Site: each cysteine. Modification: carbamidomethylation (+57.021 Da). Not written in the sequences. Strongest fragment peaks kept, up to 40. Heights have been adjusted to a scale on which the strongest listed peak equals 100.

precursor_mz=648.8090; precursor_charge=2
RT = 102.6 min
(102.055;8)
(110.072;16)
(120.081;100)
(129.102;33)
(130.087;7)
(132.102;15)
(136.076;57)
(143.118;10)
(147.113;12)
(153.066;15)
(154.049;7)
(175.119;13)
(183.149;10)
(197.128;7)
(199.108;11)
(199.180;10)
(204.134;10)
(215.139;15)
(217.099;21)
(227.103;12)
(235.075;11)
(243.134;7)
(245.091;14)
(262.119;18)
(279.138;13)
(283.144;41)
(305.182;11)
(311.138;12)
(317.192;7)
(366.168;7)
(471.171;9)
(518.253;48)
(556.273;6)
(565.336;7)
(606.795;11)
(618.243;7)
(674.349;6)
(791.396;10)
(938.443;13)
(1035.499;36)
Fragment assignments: y1 +K at 147.113; y2 +G at 204.134; y3 +T at 305.182; y5 +FL at 565.336; y8 +ET[Formyl]D at 938.443; y9 +P at 1035.499; y9++ at 518.253; b2 +FN at 262.119; y1-H2O at 129.102; y1-NH3 at 130.087; y7-H2O at 791.396; b2-NH3 at 245.091; int. LT-H2O at 197.128; int. PE-CO at 199.108; int. LT at 215.139; int. PE at 227.103; int. PET[Formyl]D at 471.171; int. PET[Formyl]DF at 618.243; Imm-E at 102.055; Imm-F at 120.081
Best match: FNPET[Formyl]DFLTGK (fairly high)
Error: +0.0 ppm; Intensity explained: 57%; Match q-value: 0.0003; Protein: Aconitate hydratase, mitochondrial (Aco2, Q99KI0); Protein positions: 507-517; Species: Mus musculus; Observed mass: 1295.603 Da

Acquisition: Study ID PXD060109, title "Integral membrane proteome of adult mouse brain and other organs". organism=Mus musculus. Sample conditions: genotype: wild type; material: heart; extract: integral membrane fraction (carbonate-extracted); time: adult. Protease for the digest: trypsin.